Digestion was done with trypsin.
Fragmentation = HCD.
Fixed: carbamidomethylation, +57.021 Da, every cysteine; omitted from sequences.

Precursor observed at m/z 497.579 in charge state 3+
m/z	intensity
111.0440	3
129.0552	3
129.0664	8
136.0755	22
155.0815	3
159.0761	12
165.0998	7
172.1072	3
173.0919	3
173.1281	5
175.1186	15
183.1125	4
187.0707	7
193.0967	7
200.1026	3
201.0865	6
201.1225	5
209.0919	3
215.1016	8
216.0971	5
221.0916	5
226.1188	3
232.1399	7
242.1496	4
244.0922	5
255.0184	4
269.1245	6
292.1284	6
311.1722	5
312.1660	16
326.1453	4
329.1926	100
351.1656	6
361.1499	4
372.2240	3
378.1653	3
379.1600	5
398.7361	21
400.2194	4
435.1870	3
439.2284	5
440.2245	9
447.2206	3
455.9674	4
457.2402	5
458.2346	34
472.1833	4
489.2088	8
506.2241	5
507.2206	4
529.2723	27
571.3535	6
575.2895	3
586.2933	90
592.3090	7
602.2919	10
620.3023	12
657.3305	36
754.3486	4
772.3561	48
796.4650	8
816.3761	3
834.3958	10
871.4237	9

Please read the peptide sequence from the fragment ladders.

Converting the precursor at m/z 497.579 (3+) to neutral mass gives 1489.715 Da.

From the C-terminus, the y series, with water plus one proton (19.018) as its origin:
y1 175.1186: +156.1008 = R
y2 232.1399: +57.0213 = G
y3 329.1926: +97.0527 = P
y4 458.2346: +129.0420 = E
y5 529.2723: +71.0377 = A
y6 586.2933: +57.0210 = G
y7 657.3305: +71.0372 = A
y8 772.3561: +115.0256 = D
y9 871.4237: +99.0676 = V
What remains between the final y ion and the whole peptide (MH+)? 619.30 = a stretch of undetermined residues

b ions read from the N-terminal end; the starting point is a proton (1.007):
b? 129.0664: +128.0591 = a gap consistent with Q, or A + G
b? 242.1496: +113.0832 = L/I
b? 400.2194: +158.0698 = a gap consistent with A + S, or G + T
b? 457.2402: +57.0208 = G
b? 620.3023: +163.0621 = Y
b? 834.3958: +214.0935 = a gap consistent with D + V

Result: [128.0591 Da]L[158.0698 Da]GYVDAGAEPGR, incomplete where a mass is shown. Mass does not tell L from I, so L stands for either.

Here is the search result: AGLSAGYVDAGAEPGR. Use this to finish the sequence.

- AG: calculated 128.059, observed 128.0591
- SA: calculated 158.069, observed 158.0698
Its calculated mass is 1489.716 Da, and the precursor gives 1489.715.

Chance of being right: 99%
Peak identities: 175.1186: y1 +R; 232.1399: y2 +G; 329.1926: y3 +P; 165.0998: y3²⁺; 458.2346: y4 +E; 529.2723: y5 +A; 586.2933: y6 +G; 657.3305: y7 +A; 772.3561: y8 +D; 871.4237: y9 +V; 129.0664: b2 +AG; 242.1496: b3 +L; 400.2194: b5 +SA; 457.2402: b6 +G; 620.3023: b7 +Y; 834.3958: b9 +VD; 312.1660: y3-NH3; 440.2245: y4-H2O; 754.3486: y8-H2O; 378.1653: y8-NH3²⁺; 311.1722: b4-H2O; 439.2284: b6-H2O; 602.2919: b7-H2O; 372.2240: a5; 592.3090: a7; 155.0815: internal PG; 159.0761: internal SA; 173.0919: internal AE-CO; 173.1281: internal LS-CO; 183.1125: internal LS-H2O; 187.0707: internal DA; 193.0967: internal GY-CO; 200.1026: internal AGA; 201.0865: internal AE; 201.1225: internal LS; 215.1016: internal VD; 216.0971: internal SAG; 221.0916: internal GY; 244.0922: internal DAG; 292.1284: internal AGY; 379.1600: internal SAGY; 435.1870: internal GYVD; 136.0755: Y immonium